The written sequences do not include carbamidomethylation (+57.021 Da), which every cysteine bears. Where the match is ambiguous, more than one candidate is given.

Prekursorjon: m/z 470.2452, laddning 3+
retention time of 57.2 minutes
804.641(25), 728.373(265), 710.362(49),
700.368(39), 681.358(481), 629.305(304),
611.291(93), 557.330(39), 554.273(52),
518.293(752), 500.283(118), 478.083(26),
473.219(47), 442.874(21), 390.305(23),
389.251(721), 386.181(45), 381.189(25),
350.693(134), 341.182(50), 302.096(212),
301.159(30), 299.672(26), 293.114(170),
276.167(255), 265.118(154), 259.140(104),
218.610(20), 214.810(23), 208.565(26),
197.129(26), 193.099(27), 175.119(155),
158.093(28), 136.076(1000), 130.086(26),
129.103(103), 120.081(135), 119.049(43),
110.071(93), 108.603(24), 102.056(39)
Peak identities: 175.119 is y(1) +R | 276.167 is y(2) +T | 389.251 is y(3) +I | 518.293 is y(4) +E | 681.358 is y(5) +Y | 341.182 is y(5)++ | 386.181 is b(3) +FTH | 473.219 is b(4) +S | 629.305 is b(6) +VG | 728.373 is b(7) +V | 158.093 is y(1)-NH3 | 259.140 is y(2)-NH3 | 500.283 is y(4)-H2O | 554.273 is b(5)-H2O | 611.291 is b(6)-H2O | 710.362 is b(7)-H2O | 265.118 is int YE-CO | 293.114 is int YE | 381.189 is int HSVG | 102.056 is immonium E | 110.071 is immonium H | 120.081 is immonium F | 136.076 is immonium Y
Proposed peptide: FTHSVGVYEITR (99%)
Modifications: none
Elemental formula: C64H97N17O19
Explained intensity: 85%
Precursor neutral mass: 1407.714 Da
Order not shown by the fragments: F1-H3, V5-G6

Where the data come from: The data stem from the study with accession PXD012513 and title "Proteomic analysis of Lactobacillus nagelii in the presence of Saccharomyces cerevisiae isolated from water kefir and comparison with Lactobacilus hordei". Recorded for this sample: organism: Liquorilactobacillus hordei; strain: TMW 1.1822; material: whole culture cells; treatment: none (single culture); time: 10 hour; medium: water kefir medium. The digesting enzyme was trypsin. Peptides were fragmented with HCD and the spectra were recorded on Q Exactive HF.